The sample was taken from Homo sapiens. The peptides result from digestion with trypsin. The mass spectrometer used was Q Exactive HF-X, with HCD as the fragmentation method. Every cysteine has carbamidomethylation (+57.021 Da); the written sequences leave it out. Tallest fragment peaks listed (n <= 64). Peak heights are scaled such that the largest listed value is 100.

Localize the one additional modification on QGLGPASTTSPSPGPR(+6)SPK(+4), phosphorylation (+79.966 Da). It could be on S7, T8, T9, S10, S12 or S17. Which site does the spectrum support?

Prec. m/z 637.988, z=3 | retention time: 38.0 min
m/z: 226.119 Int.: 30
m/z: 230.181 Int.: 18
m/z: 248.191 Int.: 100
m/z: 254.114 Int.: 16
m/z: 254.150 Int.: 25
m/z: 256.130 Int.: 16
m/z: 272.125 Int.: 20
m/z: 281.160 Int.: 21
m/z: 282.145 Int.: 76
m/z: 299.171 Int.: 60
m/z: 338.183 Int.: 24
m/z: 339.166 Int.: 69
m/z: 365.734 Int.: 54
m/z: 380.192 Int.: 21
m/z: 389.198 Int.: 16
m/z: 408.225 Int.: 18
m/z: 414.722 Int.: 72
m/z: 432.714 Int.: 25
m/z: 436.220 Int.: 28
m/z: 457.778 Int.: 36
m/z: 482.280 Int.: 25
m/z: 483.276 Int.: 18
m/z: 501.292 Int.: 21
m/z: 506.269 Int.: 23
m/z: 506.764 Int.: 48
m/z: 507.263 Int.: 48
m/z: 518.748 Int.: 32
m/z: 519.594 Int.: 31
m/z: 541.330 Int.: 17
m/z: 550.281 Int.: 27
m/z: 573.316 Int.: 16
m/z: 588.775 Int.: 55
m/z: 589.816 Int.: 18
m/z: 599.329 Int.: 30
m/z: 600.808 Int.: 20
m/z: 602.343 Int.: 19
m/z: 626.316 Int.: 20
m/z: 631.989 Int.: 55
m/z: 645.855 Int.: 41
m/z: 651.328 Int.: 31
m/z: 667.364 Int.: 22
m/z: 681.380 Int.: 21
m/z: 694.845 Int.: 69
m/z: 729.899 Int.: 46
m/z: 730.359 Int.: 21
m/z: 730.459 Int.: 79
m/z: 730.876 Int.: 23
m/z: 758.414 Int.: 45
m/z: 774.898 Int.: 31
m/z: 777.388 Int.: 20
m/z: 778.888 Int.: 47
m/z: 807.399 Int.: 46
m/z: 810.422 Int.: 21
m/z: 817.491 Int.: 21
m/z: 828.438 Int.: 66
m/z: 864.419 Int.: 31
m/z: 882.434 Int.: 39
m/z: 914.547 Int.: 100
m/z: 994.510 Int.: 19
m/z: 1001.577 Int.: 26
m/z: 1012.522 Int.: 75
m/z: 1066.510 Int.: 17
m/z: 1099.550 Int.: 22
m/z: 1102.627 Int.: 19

The site turns out to be S17: QGLGPASTTSPSPGPR(+6)S(ph)PK(+4). Putting the modification on S17 matches y7 2+ at 414.722 and y7 at 828.438; putting it on S12 does not. S17 fits y7 2+ at 414.722, y7 at 828.438 and y9 at 1012.522; the alternative, S10, fails to. y7 2+ at 414.722, y7 at 828.438 and y9 at 1012.522 will fit S17 but will not fit T9.

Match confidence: firm
Fragment ions: 248.191 = y2, 828.438 = y7, 414.722 = y7 2+, 1012.522 = y9, 506.764 = y9 2+, 1099.550 = y10, 550.281 = y10 2+, 600.808 = y11 2+, 651.328 = y12 2+, 694.845 = y13 2+, 730.359 = y14 2+, 778.888 = y15 2+, 807.399 = y16 2+, 299.171 = b3, 230.181 = y2-H2O, 730.459 = y7-H3PO4, 810.422 = y7-H2O, 365.734 = y7-H3PO4 2+, 817.491 = y8-H3PO4, 914.547 = y9-H3PO4, 994.510 = y9-H2O, 457.778 = y9-H3PO4 2+, 1001.577 = y10-H3PO4, 501.292 = y10-H3PO4 2+, 1102.627 = y11-H3PO4, 602.343 = y12-H3PO4 2+, 645.855 = y13-H3PO4 2+, 681.380 = y14-H3PO4 2+, 729.899 = y15-H3PO4 2+, 758.414 = y16-H3PO4 2+, 281.160 = b3-H2O, 282.145 = b3-NH3, 338.183 = b4-H2O, 339.166 = b4-NH3, 436.220 = b5-NH3, 506.269 = b6-H2O, 882.434 = b10-H2O, 1066.510 = b12-H2O, 631.989 = p-H2O 3+, 226.119 = int(GPA), 254.114 = int(SPS-H2O), 256.130 = int(PAS), 272.125 = int(SPS), 507.263 = y9 2+ iso1